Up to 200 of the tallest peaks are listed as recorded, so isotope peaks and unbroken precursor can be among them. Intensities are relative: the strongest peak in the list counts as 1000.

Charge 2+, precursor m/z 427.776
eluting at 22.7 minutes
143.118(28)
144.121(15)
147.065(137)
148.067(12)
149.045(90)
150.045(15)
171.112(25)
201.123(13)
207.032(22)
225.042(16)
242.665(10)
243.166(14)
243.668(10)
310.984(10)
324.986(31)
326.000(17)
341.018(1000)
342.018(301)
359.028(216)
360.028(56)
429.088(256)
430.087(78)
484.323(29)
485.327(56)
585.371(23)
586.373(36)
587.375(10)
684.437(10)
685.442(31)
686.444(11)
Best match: GLVTPVLR
ID confidence: probable
Calculated monoisotopic mass: 853.5385 Da | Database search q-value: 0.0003 | From protein: Dihydrolipoyllysine-residue succinyltransferase component of 2-oxoglutarate dehydrogenase complex (sucB, P0AFG7) | Protein positions: 278-285 | Species: Escherichia coli | Stretches of unproven order: G1-L2, P5-R8
Peaks accounted for: 143.118 a2, 171.112 b2, 242.665 y4^2, 484.323 y4, 585.371 y5, 684.437 y6

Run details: Material from Escherichia coli was analysed. Peptides were produced with trypsin as the protease. Instrument: Orbitrap Astral.